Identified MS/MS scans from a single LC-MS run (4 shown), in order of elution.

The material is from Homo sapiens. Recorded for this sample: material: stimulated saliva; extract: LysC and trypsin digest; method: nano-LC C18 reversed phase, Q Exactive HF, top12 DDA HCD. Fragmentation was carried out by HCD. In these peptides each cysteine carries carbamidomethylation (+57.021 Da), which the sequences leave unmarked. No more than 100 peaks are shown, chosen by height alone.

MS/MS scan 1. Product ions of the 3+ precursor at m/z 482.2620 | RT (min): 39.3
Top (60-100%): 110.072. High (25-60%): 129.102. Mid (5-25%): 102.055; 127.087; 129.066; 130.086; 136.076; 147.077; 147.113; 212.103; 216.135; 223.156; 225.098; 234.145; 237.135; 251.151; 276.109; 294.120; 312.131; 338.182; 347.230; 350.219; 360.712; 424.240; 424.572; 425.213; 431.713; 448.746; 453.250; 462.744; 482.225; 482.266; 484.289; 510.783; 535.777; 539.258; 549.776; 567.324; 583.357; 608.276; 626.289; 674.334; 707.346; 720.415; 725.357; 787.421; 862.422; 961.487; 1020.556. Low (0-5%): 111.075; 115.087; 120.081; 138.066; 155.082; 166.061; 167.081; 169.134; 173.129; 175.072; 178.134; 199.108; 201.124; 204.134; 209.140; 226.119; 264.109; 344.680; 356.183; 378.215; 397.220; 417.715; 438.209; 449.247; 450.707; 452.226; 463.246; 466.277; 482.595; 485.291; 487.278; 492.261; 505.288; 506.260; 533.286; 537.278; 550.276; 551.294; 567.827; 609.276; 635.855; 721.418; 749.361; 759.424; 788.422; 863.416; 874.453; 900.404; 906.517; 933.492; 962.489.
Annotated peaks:
ion	m/z
y1 +K	147.113
y2 +S	234.145
y3 +I	347.230
y4 +H	484.289
y5 +V	583.357
y6 +H	720.415
y6(2+)	360.712
y8 +SV	906.517
y9 +N	1020.556
y9(2+)	510.783
y10(2+) +I	567.324
y11(2+) +H	635.855
y11(3+)	424.240
y12(3+) +S	453.250
b2 +SS	175.072
b3 +H	312.131
b4 +I	425.213
b5 +N	539.258
b6 +S	626.289
b7 +V	725.357
b8 +H	862.422
b8(2+)	431.713
b9 +V	961.487
b10(2+) +H	549.776
y1-H2O	129.102
y1-NH3	130.086
y2-H2O	216.135
y4-H2O	466.277
b3-H2O	294.120
b6-H2O	608.276
b7-H2O	707.346
a2	147.077
a4	397.220
a9	933.492
int(IS-CO)	173.129
int(IS)	201.124
int(VH-CO)	209.140
int(HI-CO)	223.156
int(SH)	225.098
int(VH)	237.135
int(HI)	251.151
int(SHI)	338.182
int(VHI)	350.219
int(NSVH)	438.209
int(SHIN)	452.226
int(HVHI)	487.278
imm. H	110.072
imm. H iso1	111.075
y11(3+) iso1	424.572
y4 iso1	485.291
b10(2+) iso1	550.276
y10(2+) iso1	567.827
b6-H2O iso1	609.276
y6 iso1	721.418
b9 iso1	962.489
Sequence: SSHINSVHVHISK - 0.99
Matched intensity: 73%
Taxon: Homo sapiens
Order not fixed by the main ion series: none

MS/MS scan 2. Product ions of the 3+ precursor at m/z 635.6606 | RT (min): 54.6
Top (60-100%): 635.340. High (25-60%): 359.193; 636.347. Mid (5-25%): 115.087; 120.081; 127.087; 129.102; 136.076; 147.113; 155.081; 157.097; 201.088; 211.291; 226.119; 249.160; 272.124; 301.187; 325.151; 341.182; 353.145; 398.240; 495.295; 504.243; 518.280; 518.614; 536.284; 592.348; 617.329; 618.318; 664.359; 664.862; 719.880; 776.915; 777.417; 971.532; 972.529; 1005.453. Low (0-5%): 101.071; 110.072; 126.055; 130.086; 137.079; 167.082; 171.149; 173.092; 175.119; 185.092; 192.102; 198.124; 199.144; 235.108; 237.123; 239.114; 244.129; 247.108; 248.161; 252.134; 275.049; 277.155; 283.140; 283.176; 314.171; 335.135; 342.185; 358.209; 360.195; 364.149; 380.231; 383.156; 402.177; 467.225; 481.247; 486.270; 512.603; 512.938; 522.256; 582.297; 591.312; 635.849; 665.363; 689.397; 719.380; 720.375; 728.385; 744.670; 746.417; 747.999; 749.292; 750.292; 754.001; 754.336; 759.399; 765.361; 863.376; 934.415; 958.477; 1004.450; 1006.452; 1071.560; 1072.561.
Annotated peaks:
ion	m/z
y1 +K	147.113
y3 +PG	301.187
y4 +P	398.240
y5 +P	495.295
y6 +P	592.348
y7 +P	689.397
y8 +G	746.417
y10 +PQ	971.532
y10(2+)	486.270
y14(2+)	664.359
y15(2+) +Q	728.385
y16(2+) +P	776.915
b4	353.145
y1-H2O	129.102
y1-NH3	130.086
y3-H2O	283.176
y4-H2O	380.231
y15-NH3(2+)	719.880
b4-H2O	335.135
a4	325.151
int(GPP)	252.134
int(PQG)	283.140
int(PSPQG)	467.225
int(PQGGNK)	582.297
imm. Q	101.071
y14(2+) iso1	664.862
y14(2+) iso2	665.363
y15-NH3(2+) iso1	720.375
y16(2+) iso1	777.417
y10 iso1	972.529
Sequence: [Gln->pyro-Glu]-QGPSPQGGNKPQGPPPPPGK - 0.99
Matched intensity: 28%
Taxon: Homo sapiens
Order not fixed by the main ion series: Q1-S4, G7-K10, P11-Q12, P18-G19

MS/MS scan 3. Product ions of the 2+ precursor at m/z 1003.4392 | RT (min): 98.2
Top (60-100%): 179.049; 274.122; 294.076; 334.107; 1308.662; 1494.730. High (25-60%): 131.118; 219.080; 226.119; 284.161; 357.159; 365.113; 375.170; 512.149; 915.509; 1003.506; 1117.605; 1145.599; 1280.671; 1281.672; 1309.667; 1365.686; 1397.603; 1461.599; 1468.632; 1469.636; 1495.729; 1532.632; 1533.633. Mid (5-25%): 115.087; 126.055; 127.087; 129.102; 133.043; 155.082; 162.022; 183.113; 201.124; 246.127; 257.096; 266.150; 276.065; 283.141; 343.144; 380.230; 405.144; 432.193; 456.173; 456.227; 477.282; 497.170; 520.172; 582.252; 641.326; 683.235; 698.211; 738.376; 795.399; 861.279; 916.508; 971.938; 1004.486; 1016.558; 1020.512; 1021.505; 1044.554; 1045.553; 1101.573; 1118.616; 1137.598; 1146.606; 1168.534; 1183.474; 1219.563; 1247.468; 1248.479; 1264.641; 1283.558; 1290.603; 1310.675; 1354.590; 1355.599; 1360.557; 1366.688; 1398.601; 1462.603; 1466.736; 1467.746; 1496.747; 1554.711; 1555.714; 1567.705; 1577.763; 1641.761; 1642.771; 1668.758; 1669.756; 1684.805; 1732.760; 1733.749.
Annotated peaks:
ion	m/z
y1 +C	179.049
y2 +D	294.076
y3 +A	365.113
y4 +M[Oxidation]	512.149
y6 +GE	698.211
y7 +Y	861.279
y10 +RET	1247.468
y11 +L	1360.557
y12 +T	1461.599
y13 +A	1532.632
y15 +TV	1732.760
b2 +LC	274.122
b3 +T	375.170
b8	915.509
b9 +E	1044.554
b10 +T	1145.599
b11 +Y	1308.662
b12 +G	1365.686
b13 +E	1494.730
b14 +M[Oxidation]	1641.761
y2-H2O	276.065
y10-CH4SO	1183.474
y12-CH4SO	1397.603
y13-CH4SO	1468.632
y14-CH4SO	1567.705
y15-CH4SO	1668.758
b3-H2O	357.159
b4-H2O	456.227
b14-CH4SO	1577.763
a2	246.127
a9	1016.558
a10	1117.605
a11	1280.671
a13	1466.736
int(TV-H2O)	183.113
int(TV)	201.124
int(M[Oxidation]A)	219.080
int(GEM[Oxidation])	334.107
int(GEM[Oxidation]A)	405.144
int(CTVA)	432.193
int(YGEM[Oxidation])	497.170
imm. C(cam)	133.043
b8 iso1	916.508
b9 iso1	1045.553
a10 iso1	1118.616
b10 iso1	1146.606
y10 iso1	1248.479
a11 iso1	1281.672
b11 iso1	1309.667
b11 iso2	1310.675
b12 iso1	1366.688
y12-CH4SO iso1	1398.601
y12 iso1	1462.603
a13 iso1	1467.746
y13-CH4SO iso1	1469.636
b13 iso1	1495.729
y13 iso1	1533.633
b14 iso1	1642.771
y15-CH4SO iso1	1669.756
y15 iso1	1733.749
Sequence: LCTVATLRETYGEM[Oxidation]ADC - 0.99
Matched intensity: 72%
Taxon: Homo sapiens
Order not fixed by the main ion series: L1-C2

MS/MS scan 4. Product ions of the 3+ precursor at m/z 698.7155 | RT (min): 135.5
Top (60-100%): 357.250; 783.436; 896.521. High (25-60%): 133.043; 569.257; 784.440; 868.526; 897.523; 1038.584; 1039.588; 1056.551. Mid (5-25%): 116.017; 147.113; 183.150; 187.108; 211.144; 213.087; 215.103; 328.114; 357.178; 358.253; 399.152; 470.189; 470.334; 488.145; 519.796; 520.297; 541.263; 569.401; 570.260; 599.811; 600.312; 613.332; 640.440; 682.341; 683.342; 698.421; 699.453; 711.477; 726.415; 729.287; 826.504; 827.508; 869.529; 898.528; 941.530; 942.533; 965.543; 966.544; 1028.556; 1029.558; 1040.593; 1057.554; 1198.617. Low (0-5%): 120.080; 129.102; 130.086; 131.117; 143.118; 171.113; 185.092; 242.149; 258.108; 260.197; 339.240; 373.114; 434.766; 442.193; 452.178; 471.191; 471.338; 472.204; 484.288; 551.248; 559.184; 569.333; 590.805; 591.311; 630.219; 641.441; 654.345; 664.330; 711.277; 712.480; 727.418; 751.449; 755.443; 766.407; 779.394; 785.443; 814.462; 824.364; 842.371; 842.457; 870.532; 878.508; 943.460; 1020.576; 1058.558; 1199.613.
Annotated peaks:
ion	m/z
y1 +K	147.113
y2 +I	260.197
y3 +P	357.250
y4 +I	470.334
y5 +V	569.401
y6 +A	640.440
y7 +A	711.477
y8 +D	826.504
y9 +D	941.530
y10 +P	1038.584
y10(2+)	519.796
y11 +C	1198.617
y11(2+)	599.811
b2 +DV	215.103
b4 +IR	484.288
b5 +E	613.332
b6 +L	726.415
b7 +G	783.436
b8 +I	896.521
b9 +C	1056.551
y1-H2O	129.102
y1-NH3	130.086
y3-H2O	339.240
y10-H2O	1020.576
y11-H2O(2+)	590.805
b7-NH3	766.407
b8-H2O	878.508
a2	187.108
a6	698.421
a7	755.443
a8	868.526
a9	1028.556
int(LG-CO)	143.118
int(LG)	171.113
int(IP-CO)	183.150
int(PD-CO)	185.092
int(IP)	211.144
int(PD)	213.087
int(AAV)	242.149
int(DAA)	258.108
int(PDD)	328.114
int(DAAV)	357.178
int(PDDA)	399.152
int(PDDAA)	470.189
int(CPDD)	488.145
int(PDDAAV)	569.257
imm. C(cam)	133.043
y3 iso1	358.253
int(PDDAA) iso1	471.191
y4 iso1	471.338
y10(2+) iso1	520.297
int(PDDAAV) iso1	570.260
y11-H2O(2+) iso1	591.311
y11(2+) iso1	600.312
y6 iso1	641.441
y7 iso1	712.480
b6 iso1	727.418
b7 iso1	784.440
b7 iso2	785.443
y8 iso1	827.508
a8 iso1	869.529
a8 iso2	870.532
b8 iso1	897.523
b8 iso2	898.528
y9 iso1	942.533
a9 iso1	1029.558
y10 iso1	1039.588
y10 iso2	1040.593
b9 iso1	1057.554
b9 iso2	1058.558
y11 iso1	1199.613
Sequence: DVIRELGICPDDAAVIPIK - 0.99
Matched intensity: 88%
Taxon: Homo sapiens
Order not fixed by the main ion series: D1-V2, I3-R4